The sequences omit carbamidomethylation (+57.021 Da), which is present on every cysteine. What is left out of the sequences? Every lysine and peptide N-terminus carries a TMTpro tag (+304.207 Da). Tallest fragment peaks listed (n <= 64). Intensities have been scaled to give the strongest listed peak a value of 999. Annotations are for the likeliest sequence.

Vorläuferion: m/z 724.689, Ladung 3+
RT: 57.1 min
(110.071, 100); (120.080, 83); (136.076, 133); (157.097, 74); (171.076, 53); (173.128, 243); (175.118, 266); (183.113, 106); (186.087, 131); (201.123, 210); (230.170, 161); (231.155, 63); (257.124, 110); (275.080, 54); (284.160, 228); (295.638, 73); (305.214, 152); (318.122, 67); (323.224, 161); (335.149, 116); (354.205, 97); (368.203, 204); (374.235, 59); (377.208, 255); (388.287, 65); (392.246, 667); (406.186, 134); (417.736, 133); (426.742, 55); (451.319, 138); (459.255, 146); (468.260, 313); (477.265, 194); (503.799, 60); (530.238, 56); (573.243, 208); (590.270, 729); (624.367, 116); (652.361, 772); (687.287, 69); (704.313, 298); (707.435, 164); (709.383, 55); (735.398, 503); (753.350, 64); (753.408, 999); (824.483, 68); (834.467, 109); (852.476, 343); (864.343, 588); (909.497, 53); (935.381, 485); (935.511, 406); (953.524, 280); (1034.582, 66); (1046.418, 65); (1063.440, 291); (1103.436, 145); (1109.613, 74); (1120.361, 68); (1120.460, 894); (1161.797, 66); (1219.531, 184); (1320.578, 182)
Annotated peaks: 136.076 [imm Y], 157.097 [internal VG], 173.128 [internal TV-CO], 175.118 [y1], 183.113 [internal TV-H2O], 186.087 [internal GQ], 201.123 [internal TV], 257.124 [internal GQA], 275.080 [internal CN], 295.638 [y5++], 305.214 [cleaved tag], 318.122 [y2-NH3], 335.149 [y2], 392.246 [b1], 406.186 [y3], 573.243 [y5-NH3], 590.270 [y5], 624.367 [a3], 652.361 [b3], 687.287 [y6-NH3], 704.313 [y6], 735.398 [b4-H2O], 753.408 [b4], 824.483 [a5], 834.467 [b5-H2O], 852.476 [b5], 864.343 [y7], 935.381 [y8], 935.511 [b6-H2O], 953.524 [b6], 1034.582 [b7-H2O], 1046.418 [y9-NH3], 1063.440 [y9], 1103.436 [y10-NH3], 1109.613 [b8], 1120.460 [y10], 1219.531 [y11], 1320.578 [y12]
Shortlist: {"SPYTVTVGQACNPSACR": "99%"}
Modifications: only the fixed ones
Elemental formula: C84[13C]7H147N25[15N]2O30S2
Share of listed intensity explained: 77%
Source protein: Filamin-A (FLNA, P21333)
Organism: Homo sapiens
Neutral mass: 2171.045 Da

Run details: The origin of the sample is Homo sapiens. Proteolysis: trypsin. Mass spectrometer: Orbitrap Exploris 480. Fragmentation method: HCD.